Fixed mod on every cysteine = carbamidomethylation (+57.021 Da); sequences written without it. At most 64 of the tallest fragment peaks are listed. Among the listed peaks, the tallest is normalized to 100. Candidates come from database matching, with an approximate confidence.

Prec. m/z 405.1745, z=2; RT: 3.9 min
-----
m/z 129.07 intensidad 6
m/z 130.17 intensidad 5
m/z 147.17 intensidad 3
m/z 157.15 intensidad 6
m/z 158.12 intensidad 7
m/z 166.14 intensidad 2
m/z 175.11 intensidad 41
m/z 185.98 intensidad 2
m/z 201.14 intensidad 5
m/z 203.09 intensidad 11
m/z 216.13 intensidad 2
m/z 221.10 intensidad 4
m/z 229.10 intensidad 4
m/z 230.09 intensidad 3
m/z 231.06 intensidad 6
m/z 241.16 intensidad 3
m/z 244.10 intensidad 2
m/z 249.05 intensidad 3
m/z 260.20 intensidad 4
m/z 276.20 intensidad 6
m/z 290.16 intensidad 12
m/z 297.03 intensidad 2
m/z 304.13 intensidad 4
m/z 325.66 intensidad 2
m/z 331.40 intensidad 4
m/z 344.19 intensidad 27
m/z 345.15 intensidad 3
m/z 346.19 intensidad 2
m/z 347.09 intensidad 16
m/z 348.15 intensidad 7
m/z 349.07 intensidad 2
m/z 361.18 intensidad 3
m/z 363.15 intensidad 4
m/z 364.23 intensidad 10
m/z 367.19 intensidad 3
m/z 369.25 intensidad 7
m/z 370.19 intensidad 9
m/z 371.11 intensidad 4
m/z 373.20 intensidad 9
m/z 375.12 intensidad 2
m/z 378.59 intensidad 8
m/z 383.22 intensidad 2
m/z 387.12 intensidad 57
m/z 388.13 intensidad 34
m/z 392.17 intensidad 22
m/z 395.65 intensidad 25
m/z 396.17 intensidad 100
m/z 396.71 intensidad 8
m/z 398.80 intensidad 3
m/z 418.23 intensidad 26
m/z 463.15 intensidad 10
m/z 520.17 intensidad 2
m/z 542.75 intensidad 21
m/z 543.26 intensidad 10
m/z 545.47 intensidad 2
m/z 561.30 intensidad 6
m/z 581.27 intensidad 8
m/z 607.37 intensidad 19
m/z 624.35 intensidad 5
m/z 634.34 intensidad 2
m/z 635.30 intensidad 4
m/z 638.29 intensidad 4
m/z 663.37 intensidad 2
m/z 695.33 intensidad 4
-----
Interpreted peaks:
290.16: y2
607.37: y5
203.09: b2
260.20: b3
520.17: b5
635.30: b6
157.15: y1-H2O
158.12: y1-NH3
175.11: y1 or a2
396.17: precursor-H2O++
Peptide: SDGM[Oxidation]IDR
Match confidence: likely, 75%
Other candidates: GGGGYAGDR - unlikely, 15%
Neutral mass: 808.334 Da

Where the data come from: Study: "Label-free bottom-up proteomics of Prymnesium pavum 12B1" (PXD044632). The sample derives from Prymnesium parvum. Recorded for this sample: strain: 12B1; material: lyophilized cell pellet; extract: tryptic peptides (urea/SDS lysate). The protease here was trypsin. Spectra were acquired by CID fragmentation; the instrument was Orbitrap Fusion. Fragment m/z values are accurate only to about 0.5.